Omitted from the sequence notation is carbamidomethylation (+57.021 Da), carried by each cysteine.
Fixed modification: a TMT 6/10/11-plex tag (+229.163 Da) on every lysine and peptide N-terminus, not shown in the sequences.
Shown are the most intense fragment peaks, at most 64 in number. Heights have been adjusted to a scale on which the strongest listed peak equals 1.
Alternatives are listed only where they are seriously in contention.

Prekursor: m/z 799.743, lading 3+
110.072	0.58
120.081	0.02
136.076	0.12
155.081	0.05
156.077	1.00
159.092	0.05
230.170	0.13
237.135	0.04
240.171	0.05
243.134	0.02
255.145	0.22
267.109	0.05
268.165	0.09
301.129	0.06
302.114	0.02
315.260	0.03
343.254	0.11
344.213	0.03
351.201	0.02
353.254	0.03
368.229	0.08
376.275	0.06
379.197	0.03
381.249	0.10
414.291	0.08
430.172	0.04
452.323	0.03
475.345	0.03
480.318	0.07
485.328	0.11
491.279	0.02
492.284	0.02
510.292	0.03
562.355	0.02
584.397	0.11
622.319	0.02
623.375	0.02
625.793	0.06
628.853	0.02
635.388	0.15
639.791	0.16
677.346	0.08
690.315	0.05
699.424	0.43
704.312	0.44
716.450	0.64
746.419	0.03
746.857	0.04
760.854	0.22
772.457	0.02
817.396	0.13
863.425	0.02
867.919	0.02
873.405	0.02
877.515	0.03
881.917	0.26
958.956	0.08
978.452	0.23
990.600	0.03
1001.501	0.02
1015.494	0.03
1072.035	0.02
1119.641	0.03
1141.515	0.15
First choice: NFGEWDYHEILEPGILVH [0.99]
Chemical formula: C110[13C]4H162N25[15N]O31; Monoisotopic mass: 2396.2004 Da; Intensity explained: 70%; Cleavages seen: 15 of 17; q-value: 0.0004; Measured neutral mass: 2396.207 Da; Order not shown by the fragments: G3-E4, P13-G14
Explained peaks: 110.072 is imm. H, 120.081 is imm. F, 136.076 is imm. Y, 155.081 is int PG, 156.077 is y1, 159.092 is imm. W, 230.170 is intact tag, 237.135 is y2-H2O, 243.134 is int EI, 255.145 is y2, 267.109 is int HE, 268.165 is int PGI, 301.129 is int YH, 302.114 is int WD, 344.213 is b1, 368.229 is y3, 381.249 is int PGIL, 430.172 is int YHE, 480.318 is int PGILV, 491.279 is b2, 628.853 is y11^2, 635.388 is y6, 639.791 is b8^2, 677.346 is b4, 704.312 is b9^2, 746.419 is y7-H2O, 760.854 is b10^2, 817.396 is b11^2, 863.425 is b5, 873.405 is b12-NH3^2, 877.515 is y8, 881.917 is b12^2, 958.956 is b14^2, 978.452 is b6, 990.600 is y9, 1015.494 is b15^2, 1072.035 is b16^2, 1119.641 is y10, 1141.515 is b7

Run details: This sample is of Oceanidesulfovibrio marinus origin. Experimental condition: run type: fraction series; strain: CS1; material: cells. The enzyme used for digestion was trypsin. Precursors were fragmented using HCD; instrument: Q Exactive Plus.